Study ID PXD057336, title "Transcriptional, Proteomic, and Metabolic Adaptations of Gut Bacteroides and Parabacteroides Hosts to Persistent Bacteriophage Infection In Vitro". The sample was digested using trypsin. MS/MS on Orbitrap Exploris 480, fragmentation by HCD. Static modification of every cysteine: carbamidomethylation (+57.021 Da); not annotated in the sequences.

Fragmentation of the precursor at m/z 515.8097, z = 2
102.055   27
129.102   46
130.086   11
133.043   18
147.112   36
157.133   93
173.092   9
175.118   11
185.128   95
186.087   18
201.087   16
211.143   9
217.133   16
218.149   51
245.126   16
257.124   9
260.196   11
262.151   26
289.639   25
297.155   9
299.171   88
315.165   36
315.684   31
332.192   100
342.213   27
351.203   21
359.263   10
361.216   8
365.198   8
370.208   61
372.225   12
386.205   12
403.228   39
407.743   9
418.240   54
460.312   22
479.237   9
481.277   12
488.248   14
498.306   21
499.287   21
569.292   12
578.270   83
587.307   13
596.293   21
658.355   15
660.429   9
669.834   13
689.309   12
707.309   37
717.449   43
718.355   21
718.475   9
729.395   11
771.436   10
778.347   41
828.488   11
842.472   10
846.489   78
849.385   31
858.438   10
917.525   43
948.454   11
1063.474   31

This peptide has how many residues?
Residue count: 10.

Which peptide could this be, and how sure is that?
LAEGTVTVIK
Confidence: 0.99

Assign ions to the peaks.
102.055 immonium E, 129.102 y1-18, 130.086 y1-17, 147.112 y1, 157.133 a2, 185.128 b2, 260.196 y2, 359.263 y3, 460.312 y4, 660.429 y6, 717.449 y7, 828.488 y8-18, 846.489 y8, 917.525 y9

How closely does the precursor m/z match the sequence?
From the calculated m/z, 515.8108, an error of -2.1 ppm follows.

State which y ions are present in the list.
y1, y2, y3, y4, y6, y7, y8 and y9.

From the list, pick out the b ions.
b2.

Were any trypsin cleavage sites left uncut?
No, none.